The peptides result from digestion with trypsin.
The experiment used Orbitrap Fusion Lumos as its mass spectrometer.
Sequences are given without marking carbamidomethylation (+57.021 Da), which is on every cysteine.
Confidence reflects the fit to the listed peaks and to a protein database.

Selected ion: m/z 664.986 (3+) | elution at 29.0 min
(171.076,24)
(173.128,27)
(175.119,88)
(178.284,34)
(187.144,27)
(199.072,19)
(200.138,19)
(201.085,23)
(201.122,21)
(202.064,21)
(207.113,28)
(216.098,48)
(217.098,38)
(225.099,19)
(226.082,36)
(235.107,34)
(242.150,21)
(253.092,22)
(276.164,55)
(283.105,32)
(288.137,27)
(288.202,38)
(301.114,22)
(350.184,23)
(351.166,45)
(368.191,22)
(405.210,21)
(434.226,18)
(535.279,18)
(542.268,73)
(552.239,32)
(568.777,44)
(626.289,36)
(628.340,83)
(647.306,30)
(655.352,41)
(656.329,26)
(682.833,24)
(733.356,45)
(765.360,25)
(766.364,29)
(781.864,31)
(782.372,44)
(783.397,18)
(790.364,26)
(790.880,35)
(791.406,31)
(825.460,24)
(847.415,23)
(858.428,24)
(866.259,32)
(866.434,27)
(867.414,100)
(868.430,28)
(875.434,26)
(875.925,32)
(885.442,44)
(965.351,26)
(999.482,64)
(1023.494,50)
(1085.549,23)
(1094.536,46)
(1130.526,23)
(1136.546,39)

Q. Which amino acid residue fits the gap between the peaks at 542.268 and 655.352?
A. They sit 113.084 apart, and that matches leucine or isoleucine (L/I) (residue mass 113.084).

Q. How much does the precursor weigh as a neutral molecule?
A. From (m/z − 1.00728) × 3 we get 1991.936 Da.

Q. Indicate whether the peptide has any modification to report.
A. Negative.

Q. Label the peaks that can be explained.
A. 175.12 = y1, 216.10 = a2, 226.08 = b2-H2O, 276.16 = y2, 283.11 = b3-H2O, 301.11 = b3, 405.21 = y3, 542.27 = y4, 568.78 = y9(2+), 626.29 = y10(2+), 655.35 = y5, 682.83 = y11(2+), 733.36 = y12(2+), 781.86 = y13-NH3(2+), 782.37 = y13-NH3(2+) iso1, 875.43 = y15(2+), 885.44 = y7, 999.48 = y8, 1136.55 = y9

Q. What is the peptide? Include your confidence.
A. ENGLNTLDHNTELHETR [near certain]

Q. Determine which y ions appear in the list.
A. y1, y2, y3, y4, y5, y7, y8, y9, y10, y11, y12 and y15.